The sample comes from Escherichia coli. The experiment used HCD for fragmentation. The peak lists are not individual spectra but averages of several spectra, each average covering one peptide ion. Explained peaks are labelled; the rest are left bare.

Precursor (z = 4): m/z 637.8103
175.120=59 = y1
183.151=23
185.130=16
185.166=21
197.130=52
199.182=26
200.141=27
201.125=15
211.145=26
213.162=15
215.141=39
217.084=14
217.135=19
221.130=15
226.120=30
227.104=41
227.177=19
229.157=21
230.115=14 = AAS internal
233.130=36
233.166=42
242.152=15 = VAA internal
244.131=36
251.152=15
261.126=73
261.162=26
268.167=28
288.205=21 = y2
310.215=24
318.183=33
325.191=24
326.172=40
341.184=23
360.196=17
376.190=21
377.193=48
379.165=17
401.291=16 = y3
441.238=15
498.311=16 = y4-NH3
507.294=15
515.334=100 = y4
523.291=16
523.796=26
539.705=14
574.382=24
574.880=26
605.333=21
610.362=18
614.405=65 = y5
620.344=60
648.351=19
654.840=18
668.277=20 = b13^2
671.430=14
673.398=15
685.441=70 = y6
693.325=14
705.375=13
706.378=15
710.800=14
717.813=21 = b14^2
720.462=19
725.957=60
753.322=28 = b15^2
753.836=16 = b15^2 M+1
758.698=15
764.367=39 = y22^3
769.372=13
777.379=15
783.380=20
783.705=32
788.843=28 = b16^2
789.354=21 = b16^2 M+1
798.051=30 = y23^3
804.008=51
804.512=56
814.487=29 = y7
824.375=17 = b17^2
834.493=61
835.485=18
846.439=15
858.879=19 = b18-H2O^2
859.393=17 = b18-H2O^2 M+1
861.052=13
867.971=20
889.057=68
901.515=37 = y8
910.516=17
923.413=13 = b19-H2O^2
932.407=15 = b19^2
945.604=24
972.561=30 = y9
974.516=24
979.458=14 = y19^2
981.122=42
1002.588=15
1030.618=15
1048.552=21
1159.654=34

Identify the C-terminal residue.
Arginine, i.e. R.

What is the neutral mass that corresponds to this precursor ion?
2547.212 Da = 4 × (m/z − 1.00728).

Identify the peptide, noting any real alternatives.
GVTPVHFDSANDGVAAASEAVNLLR with a potassium ion in place of a proton (+37.956 Da) (unlocalised)
Match confidence: 0.99